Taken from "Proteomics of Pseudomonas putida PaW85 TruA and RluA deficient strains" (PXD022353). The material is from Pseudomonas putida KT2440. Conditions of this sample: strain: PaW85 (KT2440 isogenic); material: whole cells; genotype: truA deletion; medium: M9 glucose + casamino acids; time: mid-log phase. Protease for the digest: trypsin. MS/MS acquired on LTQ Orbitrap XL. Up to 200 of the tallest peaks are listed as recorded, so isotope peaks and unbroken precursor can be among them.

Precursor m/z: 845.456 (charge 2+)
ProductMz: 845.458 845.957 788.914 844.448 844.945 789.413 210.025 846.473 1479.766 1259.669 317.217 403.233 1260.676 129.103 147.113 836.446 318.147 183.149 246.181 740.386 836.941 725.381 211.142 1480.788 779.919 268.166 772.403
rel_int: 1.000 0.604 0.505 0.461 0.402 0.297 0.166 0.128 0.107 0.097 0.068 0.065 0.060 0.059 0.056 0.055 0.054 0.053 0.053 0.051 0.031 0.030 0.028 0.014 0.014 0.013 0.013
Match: LPGYTEDEKINIAVK
Confidence: confident, 99%
Competing matches: -
Chemical formula: C76H124N18O25
Monoisotopic mass: 1688.8985 Da
Bond coverage: 6 of 14
Species: Pseudomonas putida
Neutral mass: 1688.897 Da
Order taken from the database: Y4-I12
Fragment matches: {"129.103": "y1-H2O", "147.113": "y1", "183.149": "a2", "211.142": "b2", "246.181": "y2", "268.166": "b3", "317.217": "y3", "318.147": "PGY internal", "740.386": "y13²⁺", "772.403": "b14²⁺", "788.914": "y14²⁺", "789.413": "y14²⁺ M+1", "836.446": "prec-H2O²⁺", "836.941": "prec-H2O²⁺ M+1", "845.458": "prec²⁺", "845.957": "prec²⁺ M+1", "1479.766": "y13"}